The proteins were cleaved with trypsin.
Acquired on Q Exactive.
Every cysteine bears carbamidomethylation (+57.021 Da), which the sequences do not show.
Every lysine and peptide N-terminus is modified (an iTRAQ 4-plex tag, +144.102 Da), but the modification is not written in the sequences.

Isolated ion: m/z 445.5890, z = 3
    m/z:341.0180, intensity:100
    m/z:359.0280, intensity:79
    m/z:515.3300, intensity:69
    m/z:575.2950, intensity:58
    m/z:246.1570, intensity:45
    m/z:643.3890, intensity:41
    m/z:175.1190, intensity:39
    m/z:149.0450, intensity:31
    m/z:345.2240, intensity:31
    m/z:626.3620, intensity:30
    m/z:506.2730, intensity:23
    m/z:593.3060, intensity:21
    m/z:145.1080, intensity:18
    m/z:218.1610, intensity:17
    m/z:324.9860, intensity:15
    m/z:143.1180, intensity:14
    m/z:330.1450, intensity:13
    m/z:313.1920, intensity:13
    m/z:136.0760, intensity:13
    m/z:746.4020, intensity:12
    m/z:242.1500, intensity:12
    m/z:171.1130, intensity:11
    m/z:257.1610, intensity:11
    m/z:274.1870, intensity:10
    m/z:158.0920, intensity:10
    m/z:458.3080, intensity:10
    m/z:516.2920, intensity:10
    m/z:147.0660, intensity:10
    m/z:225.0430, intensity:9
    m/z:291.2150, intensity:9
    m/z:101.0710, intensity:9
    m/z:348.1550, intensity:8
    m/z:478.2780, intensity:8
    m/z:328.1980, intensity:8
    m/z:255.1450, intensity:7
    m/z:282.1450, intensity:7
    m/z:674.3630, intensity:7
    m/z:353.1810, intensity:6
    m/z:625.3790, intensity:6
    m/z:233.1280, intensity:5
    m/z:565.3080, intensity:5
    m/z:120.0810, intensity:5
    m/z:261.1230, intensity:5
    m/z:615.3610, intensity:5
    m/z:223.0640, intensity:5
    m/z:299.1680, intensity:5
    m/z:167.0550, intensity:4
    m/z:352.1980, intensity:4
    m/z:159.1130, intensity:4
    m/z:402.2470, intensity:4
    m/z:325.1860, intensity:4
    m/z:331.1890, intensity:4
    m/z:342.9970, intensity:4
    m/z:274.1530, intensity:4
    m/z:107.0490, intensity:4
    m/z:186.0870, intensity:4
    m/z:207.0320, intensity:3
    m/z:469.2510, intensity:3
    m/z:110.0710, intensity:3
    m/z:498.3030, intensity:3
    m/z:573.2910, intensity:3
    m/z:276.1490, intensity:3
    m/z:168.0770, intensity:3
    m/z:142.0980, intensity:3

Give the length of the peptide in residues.
It has 11 residues.

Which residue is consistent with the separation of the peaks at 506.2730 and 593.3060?
Delta = 87.0330; match: serine (S) (residue mass 87.0320).

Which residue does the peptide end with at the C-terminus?
Arginine, symbol R.

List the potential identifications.
TPYSVQGLAVR (near certain)

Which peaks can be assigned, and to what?
515.33 -> y5 | 575.30 -> b4-H2O | 246.16 -> b1 | 643.39 -> y6 | 175.12 -> y1 | 345.22 -> y3 | 626.36 -> y6-NH3 | 506.27 -> b3 | 593.31 -> b4 | 145.11 -> whole tag | 218.16 -> a1 | 143.12 -> GL-CO internal | 330.15 -> PYS-H2O internal | 136.08 -> imm(Y) | 242.15 -> GLA internal | 171.11 -> GL internal | 257.16 -> y2-NH3 | 274.19 -> y2 | 158.09 -> y1-NH3 | 458.31 -> y4 | 101.07 -> imm(Q) | 348.16 -> PYS internal | 478.28 -> a3 | 328.20 -> y3-NH3 | 674.36 -> b5-H2O | 233.13 -> PY-CO internal | 565.31 -> a4 | 261.12 -> PY internal | 186.09 -> QG internal | 498.30 -> y5-NH3

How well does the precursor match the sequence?
The theoretical m/z is 445.5898, which gives an error of -1.8 ppm.

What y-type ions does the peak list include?
y1, y2, y3, y4, y5 and y6.

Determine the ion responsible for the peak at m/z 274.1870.
m/z 274.1870 = y2; the last 2 residues (VR), charge 1+.